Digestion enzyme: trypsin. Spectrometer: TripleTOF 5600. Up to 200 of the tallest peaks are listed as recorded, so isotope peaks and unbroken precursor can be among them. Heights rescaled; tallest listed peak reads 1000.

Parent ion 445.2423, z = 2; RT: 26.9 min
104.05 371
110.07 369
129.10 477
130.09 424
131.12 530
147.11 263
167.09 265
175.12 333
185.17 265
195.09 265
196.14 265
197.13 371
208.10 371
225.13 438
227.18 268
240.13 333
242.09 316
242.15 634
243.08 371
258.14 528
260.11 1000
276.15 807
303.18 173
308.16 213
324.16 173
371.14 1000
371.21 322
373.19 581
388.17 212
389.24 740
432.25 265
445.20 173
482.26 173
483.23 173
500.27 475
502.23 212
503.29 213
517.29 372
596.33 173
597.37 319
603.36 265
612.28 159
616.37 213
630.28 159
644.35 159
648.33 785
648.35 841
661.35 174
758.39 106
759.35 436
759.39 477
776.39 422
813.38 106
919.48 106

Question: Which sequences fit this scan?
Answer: LQMQLEK
Confidence: 0.99

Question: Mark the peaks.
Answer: imm. M 104.05, y1-H2O 129.10, y1-NH3 130.09, y1 147.11, b2-NH3 225.13, b2 242.15, y2-H2O 258.14, y2 276.15, b3 373.19, y3 389.24, b4-H2O 483.23, y4-NH3 500.27, internal MQLE 502.23, y4 517.29, b5-H2O 596.33, y5 648.33, y6-H2O 758.39, y6 776.39